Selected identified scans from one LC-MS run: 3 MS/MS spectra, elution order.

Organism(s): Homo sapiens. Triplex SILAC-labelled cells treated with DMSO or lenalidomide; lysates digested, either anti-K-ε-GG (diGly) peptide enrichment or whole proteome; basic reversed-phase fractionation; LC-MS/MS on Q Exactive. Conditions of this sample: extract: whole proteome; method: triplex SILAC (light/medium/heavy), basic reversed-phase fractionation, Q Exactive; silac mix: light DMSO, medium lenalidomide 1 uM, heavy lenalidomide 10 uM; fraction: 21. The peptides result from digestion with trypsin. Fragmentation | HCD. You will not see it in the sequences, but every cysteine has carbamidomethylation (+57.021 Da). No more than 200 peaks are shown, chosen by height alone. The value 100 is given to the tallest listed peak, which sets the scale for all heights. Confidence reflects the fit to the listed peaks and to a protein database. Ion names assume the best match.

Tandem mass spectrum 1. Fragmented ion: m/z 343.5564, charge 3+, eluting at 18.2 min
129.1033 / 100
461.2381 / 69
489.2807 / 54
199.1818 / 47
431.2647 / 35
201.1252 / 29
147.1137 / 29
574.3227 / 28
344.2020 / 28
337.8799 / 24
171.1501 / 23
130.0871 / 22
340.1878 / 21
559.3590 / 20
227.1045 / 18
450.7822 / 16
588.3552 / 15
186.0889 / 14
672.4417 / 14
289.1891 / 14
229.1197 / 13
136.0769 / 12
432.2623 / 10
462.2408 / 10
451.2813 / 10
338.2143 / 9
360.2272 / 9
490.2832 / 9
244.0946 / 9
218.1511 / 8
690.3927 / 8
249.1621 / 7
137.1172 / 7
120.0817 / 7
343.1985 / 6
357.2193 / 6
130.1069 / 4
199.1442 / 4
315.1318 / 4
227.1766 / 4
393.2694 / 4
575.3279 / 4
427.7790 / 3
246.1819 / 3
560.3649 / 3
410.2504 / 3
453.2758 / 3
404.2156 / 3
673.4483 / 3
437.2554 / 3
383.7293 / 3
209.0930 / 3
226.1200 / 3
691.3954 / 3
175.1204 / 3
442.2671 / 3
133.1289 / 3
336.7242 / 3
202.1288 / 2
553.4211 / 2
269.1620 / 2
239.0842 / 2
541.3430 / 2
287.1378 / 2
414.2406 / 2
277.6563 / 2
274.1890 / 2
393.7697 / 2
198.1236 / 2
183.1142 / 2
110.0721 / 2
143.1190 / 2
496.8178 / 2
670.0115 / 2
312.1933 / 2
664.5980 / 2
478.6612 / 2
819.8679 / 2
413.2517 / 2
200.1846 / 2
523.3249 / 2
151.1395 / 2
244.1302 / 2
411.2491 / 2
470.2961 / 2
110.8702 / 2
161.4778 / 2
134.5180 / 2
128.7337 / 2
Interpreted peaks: 147.1137 y1 +K | 246.1819 y2 +V | 360.2272 y3 +N | 431.2647 y4 +A | 559.3590 y5 +K | 672.4417 y6 +L | 336.7242 y6++ | 393.2694 y7++ +L | 450.7822 y8++ +D | 244.1302 b2 +KD | 357.2193 b3 +L | 470.2961 b4 +L | 129.1033 y1-H2O | 130.0871 y1-NH3 | 413.2517 y4-H2O | 414.2406 y4-NH3 | 442.2671 y8-NH3++ | 226.1200 b2-H2O | 227.1045 b2-NH3 | 340.1878 b3-NH3 | 453.2758 b4-NH3 | 383.7293 b7-NH3++ | 337.8799 prec-NH3+++ | 130.1069 y1-H2O isotope | 338.2143 prec-NH3+++ isotope | 393.7697 y7++ isotope | 451.2813 y8++ isotope | 560.3649 y5 isotope | 673.4483 y6 isotope
Ranked matches:
#1 KDLLKANVK 0.99
Formula: C46H85N13O13 | Backbone bonds with an ion: 8 of 8 | Neutral mass: 1027.647 Da | Order not shown by the fragments: none

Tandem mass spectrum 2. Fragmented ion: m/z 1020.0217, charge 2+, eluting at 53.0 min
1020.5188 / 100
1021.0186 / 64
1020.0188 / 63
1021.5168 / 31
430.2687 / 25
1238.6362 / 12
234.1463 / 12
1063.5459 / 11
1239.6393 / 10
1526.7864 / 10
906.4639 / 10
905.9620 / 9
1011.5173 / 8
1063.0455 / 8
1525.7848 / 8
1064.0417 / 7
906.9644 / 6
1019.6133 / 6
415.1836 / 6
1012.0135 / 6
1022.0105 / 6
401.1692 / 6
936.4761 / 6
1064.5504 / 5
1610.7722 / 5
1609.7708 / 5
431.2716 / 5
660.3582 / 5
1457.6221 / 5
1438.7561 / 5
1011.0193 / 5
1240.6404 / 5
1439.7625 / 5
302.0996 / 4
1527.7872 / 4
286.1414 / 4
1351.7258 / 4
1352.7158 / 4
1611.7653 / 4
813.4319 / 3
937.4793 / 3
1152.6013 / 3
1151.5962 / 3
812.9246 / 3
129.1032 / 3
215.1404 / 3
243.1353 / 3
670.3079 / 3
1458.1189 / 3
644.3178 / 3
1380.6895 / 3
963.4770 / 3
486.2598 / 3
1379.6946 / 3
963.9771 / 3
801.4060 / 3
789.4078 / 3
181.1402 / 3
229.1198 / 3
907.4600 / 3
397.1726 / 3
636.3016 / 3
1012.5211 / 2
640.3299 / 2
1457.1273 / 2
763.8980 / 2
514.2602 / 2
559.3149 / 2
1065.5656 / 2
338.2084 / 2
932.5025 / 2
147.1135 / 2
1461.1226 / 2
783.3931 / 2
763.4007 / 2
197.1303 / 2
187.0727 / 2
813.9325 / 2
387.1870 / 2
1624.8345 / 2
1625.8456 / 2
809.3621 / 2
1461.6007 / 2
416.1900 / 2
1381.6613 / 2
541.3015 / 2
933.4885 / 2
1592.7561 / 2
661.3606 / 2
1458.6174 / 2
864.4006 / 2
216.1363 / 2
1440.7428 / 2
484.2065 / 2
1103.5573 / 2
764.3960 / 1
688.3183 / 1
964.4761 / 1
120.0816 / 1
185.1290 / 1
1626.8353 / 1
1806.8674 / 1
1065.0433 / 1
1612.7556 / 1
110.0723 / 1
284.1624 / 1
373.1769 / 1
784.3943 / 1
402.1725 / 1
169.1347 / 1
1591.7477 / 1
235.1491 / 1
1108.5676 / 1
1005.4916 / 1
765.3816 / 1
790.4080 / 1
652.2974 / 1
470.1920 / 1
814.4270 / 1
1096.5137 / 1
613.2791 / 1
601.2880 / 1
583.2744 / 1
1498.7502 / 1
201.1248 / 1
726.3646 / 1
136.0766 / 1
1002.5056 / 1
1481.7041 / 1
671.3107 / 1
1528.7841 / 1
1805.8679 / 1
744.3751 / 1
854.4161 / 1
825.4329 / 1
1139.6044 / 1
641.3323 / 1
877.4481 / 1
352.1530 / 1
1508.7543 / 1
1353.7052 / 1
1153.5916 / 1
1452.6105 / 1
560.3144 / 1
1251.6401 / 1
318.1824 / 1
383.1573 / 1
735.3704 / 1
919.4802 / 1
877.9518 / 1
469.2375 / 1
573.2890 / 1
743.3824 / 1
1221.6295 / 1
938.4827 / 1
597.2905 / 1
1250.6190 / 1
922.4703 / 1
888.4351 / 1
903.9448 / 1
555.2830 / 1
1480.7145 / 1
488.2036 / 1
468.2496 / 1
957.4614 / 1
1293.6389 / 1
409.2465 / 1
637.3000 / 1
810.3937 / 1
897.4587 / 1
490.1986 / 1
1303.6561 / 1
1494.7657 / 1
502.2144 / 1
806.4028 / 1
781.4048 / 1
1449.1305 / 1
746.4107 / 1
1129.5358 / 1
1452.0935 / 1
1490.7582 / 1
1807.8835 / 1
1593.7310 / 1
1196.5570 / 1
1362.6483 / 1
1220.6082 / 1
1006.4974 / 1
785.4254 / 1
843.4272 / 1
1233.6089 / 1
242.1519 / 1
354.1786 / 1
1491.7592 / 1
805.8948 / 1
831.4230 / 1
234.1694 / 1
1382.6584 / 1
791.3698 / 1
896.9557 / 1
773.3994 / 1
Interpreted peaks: 147.1135 y1 +K | 234.1463 y2 +S | 430.2687 y4 +PV | 559.3149 y5 +E | 660.3582 y6 +T | 789.4078 y7 +E | 936.4761 y8 +F | 1151.5962 y10 +SK | 1238.6362 y11 +S | 1351.7258 y12 +I | 1438.7561 y13 +S | 1525.7848 y14 +S | 763.4007 y14++ | 1624.8345 y15 +V | 812.9246 y15++ | 877.4481 y16++ +E | 905.9620 y17++ +G | 963.4770 y18++ +N[+0.9840] | 229.1198 b2 +IN[+0.9840] | 286.1414 b3 +G | 415.1836 b4 +E | 514.2602 b5 +V | 601.2880 b6 +S | 688.3183 b7 +S | 801.4060 b8 +I | 888.4351 b9 +S | 1103.5573 b11 +SK | 1250.6190 b12 +F | 1379.6946 b13 +E | 1480.7145 b14 +T | 1609.7708 b15 +E | 1805.8679 b17 +PV | 129.1032 y1-H2O | 216.1363 y2-H2O | 541.3015 y5-H2O | 1220.6082 y11-H2O | 1221.6295 y11-NH3 | 1508.7543 y14-NH3 | 896.9557 y17-H2O++ | 397.1726 b4-H2O | 583.2744 b6-H2O | 670.3079 b7-H2O | 783.3931 b8-H2O | 957.4614 b10-H2O | 1233.6089 b12-NH3 | 1362.6483 b13-NH3 | 1591.7477 b15-H2O | 1592.7561 b15-NH3 | 201.1248 a2 | 387.1870 a4 | 486.2598 a5 | 573.2890 a6 | 1011.0193 prec-H2O++ | 1011.5173 prec-NH3++ | 1020.0188 prec++ | 169.1347 int PV-CO | 187.0727 int GE | 197.1303 int PV | 284.1624 int PVS | 302.0996 int N[+0.9840]GE | 373.1769 int GEVS | 401.1692 int N[+0.9840]GEV | 120.0816 Imm-F | 235.1491 y2 isotope | 402.1725 int N[+0.9840]GEV isotope | 416.1900 b4 isotope | 431.2716 y4 isotope | 560.3144 y5 isotope | 661.3606 y6 isotope | 671.3107 b7-H2O isotope | 763.8980 y14++ isotope | 764.3960 y14++ 2nd isotope | 784.3943 b8-H2O isotope | 790.4080 y7 isotope | 813.4319 y15++ isotope | 813.9325 y15++ 2nd isotope | 814.4270 y15++ 3rd isotope | 877.9518 y16++ isotope | 897.4587 y17-H2O++ isotope | 906.4639 y17++ isotope | 906.9644 y17++ 2nd isotope | 907.4600 y17++ 3rd isotope | 937.4793 y8 isotope | 938.4827 y8 2nd isotope | 963.9771 y18++ isotope | 964.4761 y18++ 2nd isotope | 1012.0135 prec-NH3++ isotope | 1012.5211 prec-NH3++ 2nd isotope | 1020.5188 prec++ isotope | 1021.0186 prec++ 2nd isotope | 1021.5168 prec++ 3rd isotope | 1152.6013 y10 isotope | 1239.6393 y11 isotope | 1240.6404 y11 2nd isotope | 1380.6895 b13 isotope | 1439.7625 y13 isotope | 1526.7864 y14 isotope | 1527.7872 y14 2nd isotope | 1528.7841 y14 3rd isotope | 1610.7722 b15 isotope | 1611.7653 b15 2nd isotope | 1612.7556 b15 3rd isotope | 1625.8456 y15 isotope | 1626.8353 y15 2nd isotope | 1806.8674 b17 isotope | 1807.8835 b17 2nd isotope
Ranked matches:
#1 IN[+0.9840]GEVSSISSKFETEPVSK 0.99
Formula: C88H143N21O34 | Backbone bonds with an ion: 16 of 18 | Neutral mass: 2038.029 Da | Order not shown by the fragments: S10-K11, P16-V17

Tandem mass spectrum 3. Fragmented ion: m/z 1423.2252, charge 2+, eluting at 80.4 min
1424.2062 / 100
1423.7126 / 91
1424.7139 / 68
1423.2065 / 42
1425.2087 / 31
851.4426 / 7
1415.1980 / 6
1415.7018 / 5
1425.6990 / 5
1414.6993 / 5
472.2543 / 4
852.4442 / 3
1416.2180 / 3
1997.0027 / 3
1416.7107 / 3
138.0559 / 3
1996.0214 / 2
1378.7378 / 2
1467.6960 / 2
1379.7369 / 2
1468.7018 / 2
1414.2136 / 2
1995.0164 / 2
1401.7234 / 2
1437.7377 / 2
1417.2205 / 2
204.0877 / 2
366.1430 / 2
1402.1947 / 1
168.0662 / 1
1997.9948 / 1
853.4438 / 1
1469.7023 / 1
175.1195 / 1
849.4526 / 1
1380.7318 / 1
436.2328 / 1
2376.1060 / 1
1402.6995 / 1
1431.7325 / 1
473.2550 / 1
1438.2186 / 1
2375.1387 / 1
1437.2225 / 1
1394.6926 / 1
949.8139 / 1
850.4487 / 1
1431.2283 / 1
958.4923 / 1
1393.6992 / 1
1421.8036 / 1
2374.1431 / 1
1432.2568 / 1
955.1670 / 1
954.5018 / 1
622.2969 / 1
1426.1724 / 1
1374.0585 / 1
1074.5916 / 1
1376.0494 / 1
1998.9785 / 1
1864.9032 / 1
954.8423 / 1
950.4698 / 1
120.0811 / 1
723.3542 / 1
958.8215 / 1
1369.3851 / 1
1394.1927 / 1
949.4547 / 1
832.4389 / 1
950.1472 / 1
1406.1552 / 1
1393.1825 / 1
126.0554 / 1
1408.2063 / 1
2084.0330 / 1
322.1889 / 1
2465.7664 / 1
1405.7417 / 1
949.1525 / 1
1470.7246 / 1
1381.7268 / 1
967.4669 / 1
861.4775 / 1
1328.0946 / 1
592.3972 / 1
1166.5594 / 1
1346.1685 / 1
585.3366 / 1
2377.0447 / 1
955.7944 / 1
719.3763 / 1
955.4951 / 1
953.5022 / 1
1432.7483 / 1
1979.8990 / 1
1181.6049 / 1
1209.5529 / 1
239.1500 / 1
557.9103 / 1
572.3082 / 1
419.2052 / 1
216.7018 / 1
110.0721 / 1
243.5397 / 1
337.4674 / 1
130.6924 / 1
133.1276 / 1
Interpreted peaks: 175.1195 y1 +R | 322.1889 y2 +F | 436.2328 y3 +N | 622.2969 y5 +GE | 723.3542 y6 +T | 851.4426 y7 +K | 1378.7378 y12 | 950.4698 y17++ | 472.2543 b4 | 585.3366 b5 +I | 849.4526 b7 +TY | 1467.6960 b13 | 1995.0164 b18 | 419.2052 y3-NH3 | 949.4547 y8-NH3 | 239.1500 b2-NH3 | 1414.2136 prec-H2O++ | 1414.6993 prec-NH3++ | 120.0811 Imm-F | 473.2550 b4 isotope | 850.4487 b7 isotope | 852.4442 y7 isotope | 853.4438 y7 2nd isotope | 1379.7369 y12 isotope | 1380.7318 y12 2nd isotope | 1381.7268 y12 3rd isotope | 1415.1980 prec-NH3++ isotope | 1415.7018 prec-NH3++ 2nd isotope | 1468.7018 b13 isotope | 1469.7023 b13 2nd isotope | 1996.0214 b18 isotope
Ranked matches:
#1 VRTDITYPAGFMDVISIDKTGENFR 0.99
Formula: C126H197N33O40S | Backbone bonds with an ion: 11 of 24 | Neutral mass: 2844.436 Da | Order not shown by the fragments: V1-D4, T6-Y7, A9-D13, V14-D18, G21-E22